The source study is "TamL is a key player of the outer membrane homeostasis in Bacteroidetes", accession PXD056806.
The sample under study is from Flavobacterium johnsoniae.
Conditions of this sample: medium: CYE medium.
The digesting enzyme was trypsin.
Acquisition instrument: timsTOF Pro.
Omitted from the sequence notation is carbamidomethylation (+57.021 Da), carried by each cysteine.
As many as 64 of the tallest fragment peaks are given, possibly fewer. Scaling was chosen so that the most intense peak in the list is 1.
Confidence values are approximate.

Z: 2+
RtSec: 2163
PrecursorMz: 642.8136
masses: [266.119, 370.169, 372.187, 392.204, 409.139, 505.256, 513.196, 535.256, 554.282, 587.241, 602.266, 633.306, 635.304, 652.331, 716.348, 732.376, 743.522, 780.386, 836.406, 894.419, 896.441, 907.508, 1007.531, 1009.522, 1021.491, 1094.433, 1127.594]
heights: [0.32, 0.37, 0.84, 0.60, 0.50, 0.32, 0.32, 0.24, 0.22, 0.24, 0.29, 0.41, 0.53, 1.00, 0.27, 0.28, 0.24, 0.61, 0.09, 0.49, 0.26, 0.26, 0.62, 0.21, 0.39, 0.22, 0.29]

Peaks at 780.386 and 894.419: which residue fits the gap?
Difference 114.033, in line with asparagine (N) (residue mass 114.043).

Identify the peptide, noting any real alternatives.
YNINQVYENK
Match probability: 99%

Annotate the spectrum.
y5+ = 652.331; y6+ = 780.386; y7+ = 894.419; y8+ = 1007.531; b5+ = 633.306; b6+ = 732.376; y3-H2O+ = 372.187; y4-H2O+ = 535.256; y5-NH3+ = 635.304